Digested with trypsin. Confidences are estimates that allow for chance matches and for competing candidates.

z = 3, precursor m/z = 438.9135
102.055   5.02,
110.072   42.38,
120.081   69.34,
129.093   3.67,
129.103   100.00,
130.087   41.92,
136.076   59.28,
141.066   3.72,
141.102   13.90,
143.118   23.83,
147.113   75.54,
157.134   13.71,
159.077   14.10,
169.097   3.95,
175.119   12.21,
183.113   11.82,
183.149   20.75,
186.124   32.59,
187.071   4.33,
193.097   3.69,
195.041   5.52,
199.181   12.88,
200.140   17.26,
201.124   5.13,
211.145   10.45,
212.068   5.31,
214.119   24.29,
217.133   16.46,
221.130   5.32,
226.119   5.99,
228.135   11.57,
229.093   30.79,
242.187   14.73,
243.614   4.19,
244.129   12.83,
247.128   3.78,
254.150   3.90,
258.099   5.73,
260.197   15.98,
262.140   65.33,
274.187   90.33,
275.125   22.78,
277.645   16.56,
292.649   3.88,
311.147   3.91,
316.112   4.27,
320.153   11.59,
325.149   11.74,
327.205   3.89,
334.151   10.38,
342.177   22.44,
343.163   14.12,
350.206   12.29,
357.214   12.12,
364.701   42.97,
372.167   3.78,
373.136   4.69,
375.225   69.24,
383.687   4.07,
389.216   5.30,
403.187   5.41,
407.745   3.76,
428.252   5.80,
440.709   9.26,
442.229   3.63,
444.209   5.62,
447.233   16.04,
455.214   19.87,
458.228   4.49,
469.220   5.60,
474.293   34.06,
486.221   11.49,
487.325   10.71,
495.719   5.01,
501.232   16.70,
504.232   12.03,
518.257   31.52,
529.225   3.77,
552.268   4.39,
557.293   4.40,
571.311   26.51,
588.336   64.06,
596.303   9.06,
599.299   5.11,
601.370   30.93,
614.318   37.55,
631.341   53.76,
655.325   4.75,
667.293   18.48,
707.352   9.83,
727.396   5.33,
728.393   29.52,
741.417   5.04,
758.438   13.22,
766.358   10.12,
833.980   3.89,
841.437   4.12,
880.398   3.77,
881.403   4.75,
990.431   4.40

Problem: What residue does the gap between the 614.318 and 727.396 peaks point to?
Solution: A gap of 113.078 fits leucine or isoleucine (L/I), residue mass 113.084.

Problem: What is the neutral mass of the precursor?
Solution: Applying (m/z − 1.00728) × 3 yields 1313.719 Da.

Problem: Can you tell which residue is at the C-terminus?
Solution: Lysine, K.

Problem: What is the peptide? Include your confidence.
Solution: IKN[Deamidated]AEGLNVLDK, probability 99%

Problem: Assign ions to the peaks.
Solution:
| m/z | ion |
|---|---|
| 102.055 | imm(E) |
| 129.103 | y1-H2O |
| 130.087 | y1-NH3 |
| 147.113 | y1 |
| 242.187 | b2 |
| 244.129 | y2-H2O |
| 262.140 | y2 |
| 316.112 | int. N[Deamidated]AE |
| 327.205 | int. LNV |
| 357.214 | b3 |
| 373.136 | int. N[Deamidated]AEG |
| 375.225 | y3 |
| 428.252 | b4 |
| 442.229 | int. NVLD |
| 444.209 | int. KN[Deamidated]AE |
| 474.293 | y4 |
| 557.293 | b5 |
| 571.311 | y5-NH3 |
| 588.336 | y5 |
| 596.303 | b6-H2O |
| 614.318 | b6 |
| 727.396 | b7 |
| 741.417 | y7-NH3 |
| 758.438 | y7 |
| 841.437 | b8 |

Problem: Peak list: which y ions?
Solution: y1, y2, y3, y4, y5 and y7.

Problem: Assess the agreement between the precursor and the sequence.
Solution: theoretical_mz=438.9136; error=-0.3 ppm.

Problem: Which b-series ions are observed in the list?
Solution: b2, b3, b4, b5, b6, b7 and b8.